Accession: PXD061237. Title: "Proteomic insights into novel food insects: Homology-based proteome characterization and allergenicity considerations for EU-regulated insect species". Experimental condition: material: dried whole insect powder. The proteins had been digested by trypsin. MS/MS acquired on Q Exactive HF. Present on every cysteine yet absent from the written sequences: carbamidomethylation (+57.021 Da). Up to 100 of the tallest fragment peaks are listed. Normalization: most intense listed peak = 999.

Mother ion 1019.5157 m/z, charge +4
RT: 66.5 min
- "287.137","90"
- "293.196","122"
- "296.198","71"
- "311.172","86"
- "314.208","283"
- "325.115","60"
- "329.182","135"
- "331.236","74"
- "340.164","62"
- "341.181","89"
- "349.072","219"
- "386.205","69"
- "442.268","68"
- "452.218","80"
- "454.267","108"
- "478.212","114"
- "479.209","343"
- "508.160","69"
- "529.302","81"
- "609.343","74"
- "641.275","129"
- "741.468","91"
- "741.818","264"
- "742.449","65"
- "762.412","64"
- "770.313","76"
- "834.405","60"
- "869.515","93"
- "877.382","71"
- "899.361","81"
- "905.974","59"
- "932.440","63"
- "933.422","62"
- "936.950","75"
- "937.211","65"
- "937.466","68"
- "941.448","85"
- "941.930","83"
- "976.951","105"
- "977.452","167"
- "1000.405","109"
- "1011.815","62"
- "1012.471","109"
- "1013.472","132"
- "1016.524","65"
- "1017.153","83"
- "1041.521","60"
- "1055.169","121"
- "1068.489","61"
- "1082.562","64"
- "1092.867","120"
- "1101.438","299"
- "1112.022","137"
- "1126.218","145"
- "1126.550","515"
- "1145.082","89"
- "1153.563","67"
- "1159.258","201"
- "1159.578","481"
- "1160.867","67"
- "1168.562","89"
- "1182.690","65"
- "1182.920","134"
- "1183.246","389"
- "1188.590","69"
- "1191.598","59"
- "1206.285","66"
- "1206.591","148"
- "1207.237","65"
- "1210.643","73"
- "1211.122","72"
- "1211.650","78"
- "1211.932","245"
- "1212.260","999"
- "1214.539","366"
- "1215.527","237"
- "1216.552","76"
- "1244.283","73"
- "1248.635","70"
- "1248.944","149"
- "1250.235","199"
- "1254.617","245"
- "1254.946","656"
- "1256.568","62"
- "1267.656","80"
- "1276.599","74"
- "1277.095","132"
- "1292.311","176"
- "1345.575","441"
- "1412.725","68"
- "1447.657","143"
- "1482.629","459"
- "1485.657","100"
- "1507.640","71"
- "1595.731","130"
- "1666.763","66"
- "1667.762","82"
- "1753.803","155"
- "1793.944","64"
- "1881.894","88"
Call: SIIQSAVTLLRPEDSELAQAAQSAIHMLTTEEYGMDR, 99%
Modifications: none; Chemical formula: C173H284N48O61S2; Calculated mass: 4074.0038 Da; Intensity explained: 55%; Backbone bonds with an ion: 22 of 36
Peak labels: 287.14: internal QSA; 296.20: b3-H2O; 311.17: internal IQS-H2O; 314.21: b3; 329.18: internal IQS; 386.21: internal QSAV; 442.27: b4; 478.21: y4; 529.30: b5; 641.28: y5; 741.82: y12++; 770.31: y6; 899.36: y7; 932.44: y16-H2O++; 976.95: y17++; 977.45: y17++ 13C; 1000.41: y8; 1012.47: y18++; 1017.15: y27+++; 1112.02: y20++; 1126.22: y30+++; 1126.55: y30+++ 13C; 1168.56: y21++; 1182.92: y32+++; 1183.25: y32+++ 13C; 1211.93: y33+++; 1212.26: y33+++ 13C; 1214.54: y10; 1254.62: y34+++; 1254.95: y34+++ 13C; 1276.60: y23++; 1277.10: y23++ 13C; 1292.31: y35+++; 1345.58: y11; 1482.63: y12; 1595.73: y13; 1666.76: y14; 1667.76: y14 13C; 1753.80: y15